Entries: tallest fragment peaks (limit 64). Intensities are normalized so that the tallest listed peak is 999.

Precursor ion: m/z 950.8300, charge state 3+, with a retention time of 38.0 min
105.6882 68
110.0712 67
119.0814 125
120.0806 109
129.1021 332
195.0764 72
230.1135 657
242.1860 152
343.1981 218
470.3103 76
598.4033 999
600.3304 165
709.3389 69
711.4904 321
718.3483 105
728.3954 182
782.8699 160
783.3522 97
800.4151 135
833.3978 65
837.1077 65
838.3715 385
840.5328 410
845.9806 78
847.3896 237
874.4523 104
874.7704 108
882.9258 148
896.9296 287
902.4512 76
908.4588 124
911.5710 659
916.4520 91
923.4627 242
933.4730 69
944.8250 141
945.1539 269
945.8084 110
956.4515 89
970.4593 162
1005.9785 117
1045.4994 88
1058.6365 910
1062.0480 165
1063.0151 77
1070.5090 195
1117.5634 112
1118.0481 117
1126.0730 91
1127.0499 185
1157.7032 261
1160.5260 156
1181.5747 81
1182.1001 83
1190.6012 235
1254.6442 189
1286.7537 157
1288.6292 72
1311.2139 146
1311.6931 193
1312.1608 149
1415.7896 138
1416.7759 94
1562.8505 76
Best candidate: TQLKEQGMEDKFEEVFAEIPVVRK - 0.99
Theoretical neutral mass: 2849.4633 Da
Precursor mass error: +1.7 ppm
Matched intensity: 74%
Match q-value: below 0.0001
Protein: Methylmalonyl-CoA carboxytransferase (Amuc_2034, B2UP73)
Location: 307-330
Organism: Akkermansia muciniphila
Residues whose order the peaks leave open: T1-Q2, G7-M8, P20-K24
Fragment assignments:
F immonium	120.0806
y1-18	129.1021
b2	230.1135
internal LK	242.1860
b3	343.1981
y5	598.4033
b5	600.3304
b12-18^2	709.3389
y6	711.4904
b12^2	718.3483
b6	728.3954
b13^2	782.8699
y7	840.5328
y14^2	845.9806
b14^2	847.3896
b15^2	896.9296
y8	911.5710
b8	916.4520
prec-18^3	944.8250
prec-17^3	945.1539
b16^2	970.4593
b17^2	1005.9785
b9	1045.4994
y9	1058.6365
y18^2	1062.0480
b18^2	1070.5090
y19-17^2	1117.5634
y19^2	1126.0730
b19^2	1127.0499
y10	1157.7032
b10	1160.5260
y20^2	1190.6012
y21^2	1254.6442
y11	1286.7537
b11	1288.6292
y12	1415.7896
y13	1562.8505

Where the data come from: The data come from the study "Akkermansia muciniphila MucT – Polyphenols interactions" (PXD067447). The sample derives from Akkermansia muciniphila ATCC BAA-835. Sample conditions: strain: MucT (ATCC BAA-835); material: cells; medium: basal medium; treatment: vehicle control; time: 21 h. The digestion used trypsin. Fragment spectra were generated by HCD and measured on Orbitrap Exploris 480.